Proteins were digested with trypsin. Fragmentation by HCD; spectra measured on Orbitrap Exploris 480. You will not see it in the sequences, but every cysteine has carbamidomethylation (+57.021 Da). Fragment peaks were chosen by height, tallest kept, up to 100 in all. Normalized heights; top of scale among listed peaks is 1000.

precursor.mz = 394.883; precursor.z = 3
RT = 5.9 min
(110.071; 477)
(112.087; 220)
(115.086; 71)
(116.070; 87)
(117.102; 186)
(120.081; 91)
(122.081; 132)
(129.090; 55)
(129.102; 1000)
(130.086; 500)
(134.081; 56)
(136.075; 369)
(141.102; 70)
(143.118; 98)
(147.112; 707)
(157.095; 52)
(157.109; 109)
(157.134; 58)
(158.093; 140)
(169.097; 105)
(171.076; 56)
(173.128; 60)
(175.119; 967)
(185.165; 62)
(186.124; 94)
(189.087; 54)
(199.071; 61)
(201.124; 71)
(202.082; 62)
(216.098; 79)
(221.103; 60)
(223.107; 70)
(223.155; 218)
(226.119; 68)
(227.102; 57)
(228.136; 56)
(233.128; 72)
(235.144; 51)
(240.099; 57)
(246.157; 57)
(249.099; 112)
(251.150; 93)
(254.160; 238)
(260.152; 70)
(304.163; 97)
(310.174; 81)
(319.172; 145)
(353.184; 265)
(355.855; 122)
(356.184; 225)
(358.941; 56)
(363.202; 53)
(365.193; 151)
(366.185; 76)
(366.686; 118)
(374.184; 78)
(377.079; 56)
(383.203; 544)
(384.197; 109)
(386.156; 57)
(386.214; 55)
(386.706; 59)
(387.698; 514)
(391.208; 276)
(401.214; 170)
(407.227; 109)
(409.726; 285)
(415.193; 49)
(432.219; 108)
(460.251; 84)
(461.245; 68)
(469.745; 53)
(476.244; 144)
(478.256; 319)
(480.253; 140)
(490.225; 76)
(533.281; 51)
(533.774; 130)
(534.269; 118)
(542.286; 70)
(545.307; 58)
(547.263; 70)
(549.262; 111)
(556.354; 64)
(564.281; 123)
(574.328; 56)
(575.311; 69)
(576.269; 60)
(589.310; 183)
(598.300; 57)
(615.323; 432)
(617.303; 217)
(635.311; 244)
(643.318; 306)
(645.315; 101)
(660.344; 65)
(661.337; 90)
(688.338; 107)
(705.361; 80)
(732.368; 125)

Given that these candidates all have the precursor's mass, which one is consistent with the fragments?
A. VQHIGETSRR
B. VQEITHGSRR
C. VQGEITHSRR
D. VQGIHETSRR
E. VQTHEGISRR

Answer: A (VQHIGETSRR). How many b and y ions match? 10 for A, 5 for B, 5 for C, 6 for D and 5 for E.

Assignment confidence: 0.99
Annotation: 110.071 -> imm. H; 112.087 -> imm. R-NH3; 157.109 -> y1-H2O; 158.093 -> y1-NH3; 175.119 -> y1; 228.136 -> b2; 251.150 -> y4-H2O 2+; 260.152 -> y4 2+; 319.172 -> y8 3+; 353.184 -> y6 2+; 365.193 -> b3; 383.203 -> b7 2+; 401.214 -> y7-NH3 2+; 409.726 -> y7 2+; 461.245 -> b4-NH3; 469.745 -> y8-NH3 2+; 478.256 -> y8 2+; 533.281 -> y9-H2O 2+; 533.774 -> y9-NH3 2+; 542.286 -> y9 2+; 688.338 -> y6-NH3; 705.361 -> y6